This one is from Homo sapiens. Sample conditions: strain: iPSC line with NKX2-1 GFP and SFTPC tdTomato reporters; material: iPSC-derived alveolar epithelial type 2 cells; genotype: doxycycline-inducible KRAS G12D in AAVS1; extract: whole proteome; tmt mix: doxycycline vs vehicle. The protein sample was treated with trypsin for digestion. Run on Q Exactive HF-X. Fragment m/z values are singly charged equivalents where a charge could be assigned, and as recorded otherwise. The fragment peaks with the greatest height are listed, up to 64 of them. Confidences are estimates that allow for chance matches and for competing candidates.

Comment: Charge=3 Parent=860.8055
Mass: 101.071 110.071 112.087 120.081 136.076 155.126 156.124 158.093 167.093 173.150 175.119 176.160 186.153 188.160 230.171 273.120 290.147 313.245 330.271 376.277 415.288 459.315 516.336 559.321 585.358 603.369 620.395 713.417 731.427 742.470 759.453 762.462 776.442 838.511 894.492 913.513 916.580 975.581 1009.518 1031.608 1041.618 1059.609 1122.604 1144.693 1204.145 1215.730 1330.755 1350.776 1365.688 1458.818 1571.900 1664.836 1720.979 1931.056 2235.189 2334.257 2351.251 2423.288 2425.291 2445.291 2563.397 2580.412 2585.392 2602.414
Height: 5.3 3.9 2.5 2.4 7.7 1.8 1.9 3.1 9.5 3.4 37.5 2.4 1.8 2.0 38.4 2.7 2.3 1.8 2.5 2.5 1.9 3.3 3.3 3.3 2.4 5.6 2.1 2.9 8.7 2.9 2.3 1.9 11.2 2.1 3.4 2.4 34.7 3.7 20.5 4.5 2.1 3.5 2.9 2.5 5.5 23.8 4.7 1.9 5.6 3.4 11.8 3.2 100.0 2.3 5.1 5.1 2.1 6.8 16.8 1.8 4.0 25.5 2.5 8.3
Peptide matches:
1. (tmt)-KTGSQYDIQDAIDK(tmt)GLVDR - 55%
2. K(tmt)TGSQYDIQDAIDK(tmt)GLVDR - 40%
Protein: Desmoplakin (DSP, P15924)
Assignments, taking the likeliest candidate:
* 230.171 = intact tag
* 175.119 = y1
* 916.580 = y6
* 2580.412 = precursor
* 1215.730 = y9
* 1009.518 = b7
* 1571.900 = y12
* 731.427 = b5
* 136.076 = immonium Y
* 603.369 = b4
* 1365.688 = b10
* 101.071 = immonium Q
* 1330.755 = y10
* 1031.608 = y7
* 1458.818 = y11
* 894.492 = b6
* 559.321 = y5
* 459.315 = b2
* 516.336 = b3
* 1664.836 = b13
* 158.093 = y1-NH3
* 1122.604 = b8
* 713.417 = b5-H2O
* 273.120 = y2-NH3
* 1144.693 = y8
* 330.271 = a1
* 112.087 = immonium R-NH3
* 585.358 = b4-H2O
* 290.147 = y2
* 415.288 = int(K(tmt)G)